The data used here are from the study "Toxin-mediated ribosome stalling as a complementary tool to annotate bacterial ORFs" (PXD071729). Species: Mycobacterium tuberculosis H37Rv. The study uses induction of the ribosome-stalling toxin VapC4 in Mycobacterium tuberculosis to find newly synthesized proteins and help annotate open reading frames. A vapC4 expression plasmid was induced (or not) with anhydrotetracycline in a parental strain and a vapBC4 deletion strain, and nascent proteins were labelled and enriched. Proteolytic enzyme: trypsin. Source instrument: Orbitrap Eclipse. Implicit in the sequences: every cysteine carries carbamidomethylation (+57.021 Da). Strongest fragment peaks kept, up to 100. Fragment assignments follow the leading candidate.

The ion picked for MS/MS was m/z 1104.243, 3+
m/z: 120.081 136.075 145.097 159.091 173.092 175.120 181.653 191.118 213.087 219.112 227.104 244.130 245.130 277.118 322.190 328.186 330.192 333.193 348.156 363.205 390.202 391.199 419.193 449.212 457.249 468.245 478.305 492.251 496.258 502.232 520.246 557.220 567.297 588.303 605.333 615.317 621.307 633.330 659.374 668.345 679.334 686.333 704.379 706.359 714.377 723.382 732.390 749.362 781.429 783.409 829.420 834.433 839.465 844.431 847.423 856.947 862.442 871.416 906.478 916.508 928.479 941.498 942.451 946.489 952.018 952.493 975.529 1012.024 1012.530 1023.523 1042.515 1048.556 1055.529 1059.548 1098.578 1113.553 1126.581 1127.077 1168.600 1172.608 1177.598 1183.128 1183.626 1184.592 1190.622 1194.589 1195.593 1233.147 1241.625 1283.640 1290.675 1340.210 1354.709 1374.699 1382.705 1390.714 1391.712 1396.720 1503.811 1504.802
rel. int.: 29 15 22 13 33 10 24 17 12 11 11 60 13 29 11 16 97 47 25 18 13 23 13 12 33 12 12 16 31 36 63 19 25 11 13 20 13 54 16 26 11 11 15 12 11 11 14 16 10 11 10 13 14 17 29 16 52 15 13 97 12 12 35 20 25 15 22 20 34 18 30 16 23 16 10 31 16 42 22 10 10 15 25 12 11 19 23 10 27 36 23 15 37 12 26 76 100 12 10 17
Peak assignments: 333.193 = y2 +WK, 496.258 = y3 +Y, 567.297 = y4 +A, 668.345 = y5 +T, 781.429 = y6 +I, 952.493 = y8 +GN, 1023.523 = y9 +A, 1194.589 = y11 +GN, 1390.714 = y13 +PV, 1503.811 = y14 +L, 1012.024 = y19++, 1126.581 = y22++ +GTA, 1183.128 = y23++ +L, 173.092 = b2 +TA, 244.130 = b3 +A, 391.199 = b4 +F, 520.246 = b5 +E, 633.330 = b6 +I, 732.390 = b7 +V, 847.423 = b8 +D, 946.489 = b9 +V, 502.232 = b5-H2O, 615.317 = b6-H2O, 714.377 = b7-H2O, 829.420 = b8-H2O, 928.479 = b9-H2O, 952.018 = b19-H2O++, 145.097 = a2, 363.205 = a4, 492.251 = a5, 605.333 = a6, 1098.578 = precursor-NH3+++, 322.190 = HAL internal, 328.186 = IVD internal, 348.156 = AFE internal, 390.202 = FEI internal, 419.193 = AAFE internal, 120.081 = immonium F, 136.075 = immonium Y, 159.091 = immonium W, 1012.530 = y19++ 13C, 1183.626 = y23++ 13C, 1195.593 = y11 13C, 1391.712 = y13 13C, 1504.802 = y14 13C
Match: TAAFEIVDVLGTAPDVHALPVGNAGNITAYWK
Confidence: very strong
Elemental formula: C152H232N38O45; Share of listed intensity explained: 50%; Backbone bonds with an ion: 20 of 31; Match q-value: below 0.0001; Protein match: Threonine synthase (thrC, P9WG59); Protein's organism: Mycobacterium tuberculosis; Measured neutral mass: 3309.707 Da; Order taken from the database: T1-A2, G11-A13, P14-A18, P20-V21, G22-N23, G25-N26, W31-K32